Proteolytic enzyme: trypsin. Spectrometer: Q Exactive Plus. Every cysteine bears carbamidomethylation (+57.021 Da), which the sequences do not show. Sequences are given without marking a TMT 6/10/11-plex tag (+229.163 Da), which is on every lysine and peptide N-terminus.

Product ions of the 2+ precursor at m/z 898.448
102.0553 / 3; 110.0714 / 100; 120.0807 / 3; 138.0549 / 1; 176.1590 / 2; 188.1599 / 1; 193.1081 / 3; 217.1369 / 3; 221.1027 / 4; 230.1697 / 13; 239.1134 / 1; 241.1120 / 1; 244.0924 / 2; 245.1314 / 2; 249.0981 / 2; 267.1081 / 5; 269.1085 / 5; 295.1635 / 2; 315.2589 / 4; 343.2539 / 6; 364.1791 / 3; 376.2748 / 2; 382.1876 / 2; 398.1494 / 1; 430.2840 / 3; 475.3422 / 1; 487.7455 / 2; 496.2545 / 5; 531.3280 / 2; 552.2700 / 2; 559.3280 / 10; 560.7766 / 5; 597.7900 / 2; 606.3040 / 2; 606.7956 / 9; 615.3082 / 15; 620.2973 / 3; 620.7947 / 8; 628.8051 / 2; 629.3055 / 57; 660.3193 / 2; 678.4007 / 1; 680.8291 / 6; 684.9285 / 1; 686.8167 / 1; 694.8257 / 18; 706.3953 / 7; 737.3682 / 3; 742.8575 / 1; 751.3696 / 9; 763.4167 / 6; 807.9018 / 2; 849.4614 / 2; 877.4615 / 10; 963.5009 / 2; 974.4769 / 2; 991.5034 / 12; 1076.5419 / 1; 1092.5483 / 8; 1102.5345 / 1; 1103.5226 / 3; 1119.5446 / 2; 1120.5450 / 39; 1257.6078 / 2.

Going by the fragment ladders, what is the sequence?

The 2+ precursor ion, m/z 898.448, has neutral mass 1794.881 Da.

From the N-terminus, the b series, with one proton (1.007) as its origin:
b1 343.2539: +342.2466 = L/I with the terminal +229.16
b2 430.2840: +87.0301 = S
b3 559.3280: +129.0440 = E
b4 706.3953: +147.0673 = F
b5 763.4167: +57.0214 = G
b6 877.4615: +114.0448 = N
b7 991.5034: +114.0419 = N
b8 1120.5450: +129.0416 = E
b9 1257.6078: +137.0628 = H
From the last b ion up to MH+ less water: 520.27 = a stretch that the mass alone does not identify

Partial sequence: LSEFGNNEH(520.27 Da). Any L could be I.

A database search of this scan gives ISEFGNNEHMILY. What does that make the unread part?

520.27 Da is MILY, whose residues add up to 520.272.
Total: 1794.881 Da calculated, 1794.881 Da from the precursor.

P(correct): 0.99
Fragment assignments: 110.07 is Imm-H | 629.31 is b9++ | 1120.55 is b8+ | 694.83 is b10++ | 230.17 is tag ion | 991.50 is b7+ | 877.46 is b6+ | 559.33 is b3+ | 751.37 is b11++ | 1092.55 is a8+ | 620.79 is b9-NH3++ | 706.40 is b4+ | 343.25 is b1+ | 763.42 is b5+ | 267.11 is internal-EH | 269.11 is internal-HM | 315.26 is a1+ | 120.08 is Imm-F | 102.06 is Imm-E | 1103.52 is b8-NH3+ | 430.28 is b2+ | 217.14 is internal-MI-CO | 620.30 is b9-H2O++ | 249.10 is internal-EH-H2O | 245.13 is internal-MI | 382.19 is internal-HMI | 974.48 is b7-NH3+ | 295.16 is y2+ | 849.46 is a6+ | 531.33 is a3+ | 807.90 is b12++ | 1257.61 is b9+ | 244.09 is internal-NE | 678.40 is a4+ | 241.11 is internal-HM-CO | 398.15 is internal-EHM | 239.11 is internal-EH-CO | 1102.53 is b8-H2O+ | 742.86 is b11-NH3++